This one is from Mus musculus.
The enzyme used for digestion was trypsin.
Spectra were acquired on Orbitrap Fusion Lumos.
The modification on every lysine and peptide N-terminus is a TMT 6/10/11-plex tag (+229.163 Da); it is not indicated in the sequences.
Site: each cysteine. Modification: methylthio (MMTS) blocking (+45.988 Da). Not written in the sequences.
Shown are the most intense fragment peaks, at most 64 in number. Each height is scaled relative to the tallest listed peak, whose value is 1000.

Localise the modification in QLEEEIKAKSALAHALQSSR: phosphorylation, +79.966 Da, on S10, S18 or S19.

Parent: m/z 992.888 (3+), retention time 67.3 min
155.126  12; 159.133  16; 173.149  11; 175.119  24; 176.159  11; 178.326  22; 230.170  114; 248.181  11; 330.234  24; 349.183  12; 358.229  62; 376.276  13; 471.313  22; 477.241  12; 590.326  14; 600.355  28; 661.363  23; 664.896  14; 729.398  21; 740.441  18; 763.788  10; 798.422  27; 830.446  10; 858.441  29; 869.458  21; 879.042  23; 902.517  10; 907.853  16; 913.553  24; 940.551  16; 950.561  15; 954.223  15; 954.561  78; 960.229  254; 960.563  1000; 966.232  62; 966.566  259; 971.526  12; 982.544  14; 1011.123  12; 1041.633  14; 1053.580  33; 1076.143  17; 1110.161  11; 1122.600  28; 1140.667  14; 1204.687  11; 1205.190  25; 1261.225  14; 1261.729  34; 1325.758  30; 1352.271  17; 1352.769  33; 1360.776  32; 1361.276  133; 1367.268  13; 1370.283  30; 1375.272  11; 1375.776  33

QLEEEIKAKS(ph)ALAHALQSSR, modified at S10. Evidence: y6 at 661.363, y7 at 798.422 and y10 at 1053.580. Fits S10. Does not fit S18. The signal assigned to y6 at 661.363, y7 at 798.422 and y10 at 1053.580 is compatible with S10 and not with S19.

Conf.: 99%
Explained peaks:
175.119 → y1
230.170 → cleaved tag
330.234 → a1
349.183 → y3
358.229 → b1
471.313 → b2
477.241 → y4
590.326 → y5
600.355 → b3
661.363 → y6
664.896 → b7^2+
729.398 → b4
798.422 → y7
830.446 → a5
858.441 → b5
869.458 → y8
879.042 → b9^2+
913.553 → b10-H3PO4^2+
960.229 → p-H3PO4^3+
971.526 → b6
982.544 → y9
1011.123 → y15-H3PO4^2+
1053.580 → y10
1122.600 → y11-H3PO4
1204.687 → y18-H3PO4^2+
1205.190 → y18-H3PO4^2+ isotope
1261.225 → y19-H3PO4^2+
1261.729 → y19-H3PO4^2+ isotope